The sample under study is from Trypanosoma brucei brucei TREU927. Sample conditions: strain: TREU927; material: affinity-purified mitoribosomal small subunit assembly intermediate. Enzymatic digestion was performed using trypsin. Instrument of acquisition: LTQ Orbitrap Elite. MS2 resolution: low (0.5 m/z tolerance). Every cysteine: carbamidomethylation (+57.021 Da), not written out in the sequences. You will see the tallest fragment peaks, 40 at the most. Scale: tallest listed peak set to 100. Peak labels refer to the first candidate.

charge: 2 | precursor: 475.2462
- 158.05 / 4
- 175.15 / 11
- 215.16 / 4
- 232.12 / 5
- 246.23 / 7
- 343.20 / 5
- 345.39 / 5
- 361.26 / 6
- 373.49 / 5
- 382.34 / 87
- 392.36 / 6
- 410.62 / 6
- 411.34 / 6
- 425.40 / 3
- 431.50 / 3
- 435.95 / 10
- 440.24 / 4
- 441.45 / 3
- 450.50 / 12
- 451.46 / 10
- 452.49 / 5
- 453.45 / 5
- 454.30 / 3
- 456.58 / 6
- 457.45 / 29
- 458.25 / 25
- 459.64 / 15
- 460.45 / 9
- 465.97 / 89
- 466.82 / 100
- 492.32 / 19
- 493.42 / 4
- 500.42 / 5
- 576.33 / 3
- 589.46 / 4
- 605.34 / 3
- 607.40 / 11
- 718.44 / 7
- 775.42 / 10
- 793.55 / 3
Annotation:
158.05: y1-NH3
175.15: y1
215.16: y2-NH3
232.12: y2
343.20: b3
345.39: y3
382.34: y6²⁺
440.24: b4-H2O
458.25: b4
465.97: precursor-H2O²⁺
492.32: y4
493.42: y4 M+1
605.34: b5
607.40: y5
718.44: b6
775.42: b7
Possible peptides: {"ADRDFIGR": "99%"}
Formula: C40H64N14O13; Precursor mass error: +0.1 ppm; Bond coverage: 6 of 7; Neutral mass: 948.478 Da; Order not shown by the fragments: A1-D2